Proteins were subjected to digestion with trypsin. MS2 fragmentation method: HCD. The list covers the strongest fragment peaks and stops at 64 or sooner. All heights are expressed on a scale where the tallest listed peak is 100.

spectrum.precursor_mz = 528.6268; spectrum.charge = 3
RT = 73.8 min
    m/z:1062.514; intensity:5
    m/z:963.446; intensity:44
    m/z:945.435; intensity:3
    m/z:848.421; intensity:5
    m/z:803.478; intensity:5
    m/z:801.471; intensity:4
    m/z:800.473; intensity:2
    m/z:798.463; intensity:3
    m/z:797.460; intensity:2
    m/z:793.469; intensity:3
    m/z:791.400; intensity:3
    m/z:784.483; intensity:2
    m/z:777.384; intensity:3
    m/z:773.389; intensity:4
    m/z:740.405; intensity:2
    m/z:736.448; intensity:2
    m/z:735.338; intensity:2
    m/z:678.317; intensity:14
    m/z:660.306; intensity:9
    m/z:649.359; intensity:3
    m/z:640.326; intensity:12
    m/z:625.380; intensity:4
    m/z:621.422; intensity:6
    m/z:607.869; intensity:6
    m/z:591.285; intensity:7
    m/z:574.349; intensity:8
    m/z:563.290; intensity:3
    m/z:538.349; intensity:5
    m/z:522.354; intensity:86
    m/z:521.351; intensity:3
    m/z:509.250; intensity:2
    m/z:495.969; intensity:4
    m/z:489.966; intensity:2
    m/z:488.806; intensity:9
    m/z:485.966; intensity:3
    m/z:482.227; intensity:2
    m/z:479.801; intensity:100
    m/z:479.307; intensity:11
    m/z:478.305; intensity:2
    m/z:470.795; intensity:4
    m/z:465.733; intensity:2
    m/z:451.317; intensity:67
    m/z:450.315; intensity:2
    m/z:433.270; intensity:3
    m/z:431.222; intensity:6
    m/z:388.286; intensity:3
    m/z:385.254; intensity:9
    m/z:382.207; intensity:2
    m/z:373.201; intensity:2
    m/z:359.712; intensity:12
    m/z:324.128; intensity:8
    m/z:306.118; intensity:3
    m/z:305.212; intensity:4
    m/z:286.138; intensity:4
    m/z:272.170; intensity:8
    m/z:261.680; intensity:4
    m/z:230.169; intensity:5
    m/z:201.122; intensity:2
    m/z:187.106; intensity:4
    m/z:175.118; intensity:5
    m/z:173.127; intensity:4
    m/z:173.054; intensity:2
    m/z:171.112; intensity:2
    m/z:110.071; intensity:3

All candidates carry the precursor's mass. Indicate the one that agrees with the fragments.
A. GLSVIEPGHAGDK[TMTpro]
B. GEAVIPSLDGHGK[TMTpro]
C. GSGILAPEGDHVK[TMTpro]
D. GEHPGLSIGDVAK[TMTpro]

GEHPGLSIGDVAK[TMTpro], candidate D. The b and y ions that match come to 2 for A, 1 for B, 1 for C and 14 for D.

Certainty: 99%
Peak assignments: y1+ = 451.32, y2+ = 522.35, y2++ = 261.68, y3+ = 621.42, y4+ = 736.45, y5+ = 793.47, b3+ = 324.13, b6+ = 591.29, b7+ = 678.32, b8+ = 791.40, b9+ = 848.42, b10+ = 963.45, b10++ = 482.23, b11+ = 1062.51, b3-H2O+ = 306.12, b7-H2O+ = 660.31, b8-H2O+ = 773.39, b10-H2O+ = 945.44, a6+ = 563.29, internal-GL = 171.11, internal-GD = 173.05, internal-LS-CO = 173.13, internal-LS = 201.12, internal-IGD = 286.14, imm H = 110.07, intact tag = 305.21